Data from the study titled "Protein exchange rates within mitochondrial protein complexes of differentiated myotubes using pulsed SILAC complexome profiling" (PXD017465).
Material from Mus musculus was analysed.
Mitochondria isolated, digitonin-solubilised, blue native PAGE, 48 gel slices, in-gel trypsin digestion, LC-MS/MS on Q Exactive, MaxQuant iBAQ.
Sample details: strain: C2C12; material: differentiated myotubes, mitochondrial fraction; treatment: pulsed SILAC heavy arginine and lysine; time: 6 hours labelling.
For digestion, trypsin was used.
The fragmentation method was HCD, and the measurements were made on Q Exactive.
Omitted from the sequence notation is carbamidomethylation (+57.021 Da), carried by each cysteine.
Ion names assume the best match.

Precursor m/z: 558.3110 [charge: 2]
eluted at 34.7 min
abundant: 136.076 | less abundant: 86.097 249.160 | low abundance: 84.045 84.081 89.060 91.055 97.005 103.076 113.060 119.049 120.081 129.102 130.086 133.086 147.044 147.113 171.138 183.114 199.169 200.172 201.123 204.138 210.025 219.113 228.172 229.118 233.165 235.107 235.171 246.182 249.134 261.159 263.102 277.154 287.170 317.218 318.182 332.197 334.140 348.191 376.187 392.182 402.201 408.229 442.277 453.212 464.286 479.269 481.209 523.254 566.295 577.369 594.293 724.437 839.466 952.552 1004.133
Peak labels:
ion	m/z
y(1)	147.113
y(2)	246.182
y(3)	317.218
y(4)	464.286
y(5)	577.369
y(6)	724.437
y(7)	839.466
y(8)	952.552
b(2)	277.154
b(3)	392.182
y(1)-H2O	129.102
y(1)-NH3	130.086
y(2)-H2O	228.172
a(2)	249.160
internal LD-CO	201.123
internal FA	219.113
internal LD	229.118
internal FI-CO	233.165
internal DF-CO	235.107
internal FI	261.159
internal DF	263.102
internal FAV	318.182
internal IFA	332.197
internal LDF	376.187
internal FIF	408.229
internal DFIF	523.254
K-NH3 immonium	84.081
L/I immonium	86.097
F immonium	120.081
Y immonium	136.076
Hits:
1. YLDFIFAVK [0.99]
Modifications: none | Molecular formula: C57H82N10O13 | Theoretical neutral mass: 1114.6063 Da | Mass error: +1.0 ppm | Intensity explained: 83% | Backbone bonds with an ion: 8 of 8 | Protein match: Lysosome-associated membrane glycoprotein 2 (Lamp2, P17047) | Position in protein: 286-294 | Order taken from the database: none